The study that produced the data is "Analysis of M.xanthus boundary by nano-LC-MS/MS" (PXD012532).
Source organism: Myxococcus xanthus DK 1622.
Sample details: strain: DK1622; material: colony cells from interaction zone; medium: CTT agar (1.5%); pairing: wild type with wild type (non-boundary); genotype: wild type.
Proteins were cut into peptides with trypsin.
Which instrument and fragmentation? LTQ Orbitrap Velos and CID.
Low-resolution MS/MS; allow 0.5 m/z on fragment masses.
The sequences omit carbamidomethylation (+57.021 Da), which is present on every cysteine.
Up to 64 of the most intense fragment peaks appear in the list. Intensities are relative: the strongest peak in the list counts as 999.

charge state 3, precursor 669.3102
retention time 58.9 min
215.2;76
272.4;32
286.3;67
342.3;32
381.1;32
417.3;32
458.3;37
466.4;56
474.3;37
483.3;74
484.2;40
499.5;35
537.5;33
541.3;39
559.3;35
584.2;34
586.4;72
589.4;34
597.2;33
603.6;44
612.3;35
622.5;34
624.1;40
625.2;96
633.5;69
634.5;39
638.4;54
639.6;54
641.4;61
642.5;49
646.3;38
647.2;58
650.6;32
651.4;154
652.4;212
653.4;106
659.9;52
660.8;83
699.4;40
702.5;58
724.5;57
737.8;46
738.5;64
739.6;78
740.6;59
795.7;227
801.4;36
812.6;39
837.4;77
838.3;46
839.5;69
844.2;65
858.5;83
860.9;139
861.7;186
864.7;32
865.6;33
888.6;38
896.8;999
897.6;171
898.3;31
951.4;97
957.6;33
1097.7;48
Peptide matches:
  TLAMDAVQQAHSGHPGAPMS: 0.99
Modified residues: none | Molecular formula: C83H132N26O28S2 | Theoretical neutral mass: 2004.9146 Da | Intensity explained: 35% | Backbone bonds with an ion: 5 of 19 | Species: Myxococcus xanthus | Measured neutral mass: 2004.909 Da | Termini: one end was not made by the enzyme | Order not shown by the fragments: T1-L2, D5-H14, P15-M19
What each peak is: 559.3: y6, 795.7: y16 2+, 860.9: y17 2+, 896.8: y18 2+, 215.2: b2, 286.3: b3, 417.3: b4, 724.5: b14 2+, 951.4: b19 2+, 541.3: y6-H2O